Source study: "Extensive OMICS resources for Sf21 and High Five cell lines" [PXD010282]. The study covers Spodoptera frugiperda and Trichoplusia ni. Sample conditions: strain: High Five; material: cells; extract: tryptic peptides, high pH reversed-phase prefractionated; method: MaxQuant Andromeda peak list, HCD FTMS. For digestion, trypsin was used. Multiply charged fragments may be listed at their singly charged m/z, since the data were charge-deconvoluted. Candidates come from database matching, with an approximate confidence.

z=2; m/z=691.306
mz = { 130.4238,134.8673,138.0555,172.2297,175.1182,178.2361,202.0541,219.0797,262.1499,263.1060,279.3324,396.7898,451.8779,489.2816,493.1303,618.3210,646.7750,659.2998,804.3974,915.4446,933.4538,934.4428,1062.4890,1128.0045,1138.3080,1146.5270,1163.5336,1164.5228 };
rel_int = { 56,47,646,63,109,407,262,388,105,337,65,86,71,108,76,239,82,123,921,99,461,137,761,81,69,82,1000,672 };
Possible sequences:
1. AM[Oxidation]TEEWENISR [99%]
Modified residues: oxidation on M2
Elemental formula: C57H88N16O22S
Calculated mass: 1380.5980 Da
Explained intensity: 58%
Measured neutral mass: 1380.597 Da
Order not shown by the fragments: A1-M2, N8-I9
Interpreted peaks: y_1 at 175.1182; y_2 at 262.1499; y_4 at 489.2816; y_5 at 618.3210; y_6 at 804.3974; y_7 at 933.4538; y_8 at 1062.4890; y_9 at 1163.5336; b_2 at 219.0797; y_7-H2O at 915.4446; y_9-NH3 at 1146.5270; y_10-H2O++ at 646.7750